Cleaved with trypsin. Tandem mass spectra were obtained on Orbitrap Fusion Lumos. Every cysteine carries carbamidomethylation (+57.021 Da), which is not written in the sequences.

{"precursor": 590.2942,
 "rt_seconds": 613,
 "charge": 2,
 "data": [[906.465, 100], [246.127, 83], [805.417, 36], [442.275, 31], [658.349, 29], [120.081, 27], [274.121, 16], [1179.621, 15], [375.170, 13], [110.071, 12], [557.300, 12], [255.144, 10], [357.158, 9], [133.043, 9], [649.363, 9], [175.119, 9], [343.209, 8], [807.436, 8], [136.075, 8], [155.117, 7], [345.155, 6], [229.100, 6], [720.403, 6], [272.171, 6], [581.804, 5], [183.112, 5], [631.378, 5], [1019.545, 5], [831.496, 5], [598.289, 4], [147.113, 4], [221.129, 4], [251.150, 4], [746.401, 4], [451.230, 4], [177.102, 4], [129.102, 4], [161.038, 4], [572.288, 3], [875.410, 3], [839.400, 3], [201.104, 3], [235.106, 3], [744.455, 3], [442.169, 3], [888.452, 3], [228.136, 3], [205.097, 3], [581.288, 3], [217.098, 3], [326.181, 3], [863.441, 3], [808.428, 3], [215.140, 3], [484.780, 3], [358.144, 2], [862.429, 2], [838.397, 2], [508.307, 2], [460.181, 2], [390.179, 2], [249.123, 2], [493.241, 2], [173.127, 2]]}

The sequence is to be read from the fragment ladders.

A neutral mass of 1178.574 Da follows from the precursor at m/z 590.2942 with charge 2+.

y series, C-terminal end first, starting from the mass of water plus a proton (19.018):
y1 175.119: +156.101 = R
y2 272.171: +97.052 = P
y3 343.209: +71.038 = A
y4 442.275: +99.066 = V
y5 557.300: +115.025 = D
y6 658.349: +101.049 = T
y7 805.417: +147.068 = F
y8 906.465: +101.048 = T
y9 1019.545: +113.080 = L/I
Between the last y ion and the whole peptide (MH+): 160.04 = C(+57.02)

Beginning at a proton (1.007), read the b ions from the N-terminus:
b2 274.121: +273.114 = a gap that fits C(+57.02) + L/I, or S + W (order open)
b3 375.170: +101.049 = T

The peptide matched here is CLTFTDVAPR; its mass is calculated as 1178.575 Da. The masses do not tell L from I, so that choice is not read from the ladders.

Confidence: 99%
Interpreted peaks:
F immonium: 120.08
a1: 133.04
y1: 175.12
internal-LT: 215.14
internal-TF-28: 221.13
a2: 246.13
internal-TF: 249.12
y2-17: 255.14
y2: 272.17
b2: 274.12
y3-17: 326.18
y3: 343.21
b3-18: 357.16
b3: 375.17
y4: 442.28
y5: 557.30
precursor-18^2: 581.29
y6: 658.35
y7: 805.42
y8-18: 888.45
y8: 906.47
y9: 1019.55